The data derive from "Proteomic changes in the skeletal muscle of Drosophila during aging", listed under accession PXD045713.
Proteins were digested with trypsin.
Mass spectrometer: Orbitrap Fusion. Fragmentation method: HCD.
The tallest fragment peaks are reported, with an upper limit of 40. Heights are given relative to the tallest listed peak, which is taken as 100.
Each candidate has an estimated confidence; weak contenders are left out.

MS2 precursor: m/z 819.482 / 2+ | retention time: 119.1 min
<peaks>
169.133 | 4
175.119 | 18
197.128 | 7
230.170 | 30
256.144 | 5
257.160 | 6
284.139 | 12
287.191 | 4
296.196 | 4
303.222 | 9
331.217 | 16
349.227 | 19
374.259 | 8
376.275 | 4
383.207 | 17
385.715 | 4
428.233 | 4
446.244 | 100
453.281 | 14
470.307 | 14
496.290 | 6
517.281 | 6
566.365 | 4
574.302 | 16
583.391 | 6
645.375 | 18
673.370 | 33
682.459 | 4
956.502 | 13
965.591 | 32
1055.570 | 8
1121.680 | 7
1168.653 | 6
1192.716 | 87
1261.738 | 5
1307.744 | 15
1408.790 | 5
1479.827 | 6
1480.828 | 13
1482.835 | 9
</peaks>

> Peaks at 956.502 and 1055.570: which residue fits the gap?
The residue matching the gap of 99.068 is valine (V), residue mass 99.068.

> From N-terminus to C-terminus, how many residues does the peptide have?
Residues: 13.

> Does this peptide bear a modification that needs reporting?
Yes. To report: a TMT 6/10/11-plex tag on the N-terminus.

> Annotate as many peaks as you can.
169.133 internal-VP-CO | 175.119 y(1) | 197.128 internal-VP | 230.170 tag ion | 256.144 internal-PW-CO | 257.160 y(2)-NH3 | 284.139 internal-PW | 296.196 internal-PVV | 303.222 a(1) | 331.217 b(1) | 383.207 internal-VPW | 428.233 b(2)-H2O | 446.244 b(2) | 453.281 y(4)-NH3 | 470.307 y(4) | 496.290 internal-PWVL | 517.281 b(3) | 566.365 y(5)-NH3 | 574.302 b(4) | 583.391 y(5) | 645.375 y(12)-H2O^2+ | 673.370 b(5) | 682.459 y(6) | 956.502 b(7) | 965.591 y(8) | 1055.570 b(8) | 1121.680 y(10) | 1168.653 b(9) | 1192.716 y(11) | 1307.744 y(12)

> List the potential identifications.
1. (+229.16)-TDAGVPWVLPVVR: 99%

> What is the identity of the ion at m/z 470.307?
mz=470.307; ion=y(4); description=the last 4 residues (PVVR), charge 1+

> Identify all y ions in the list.
y1, y4, y5, y6, y8, y10, y11 and y12.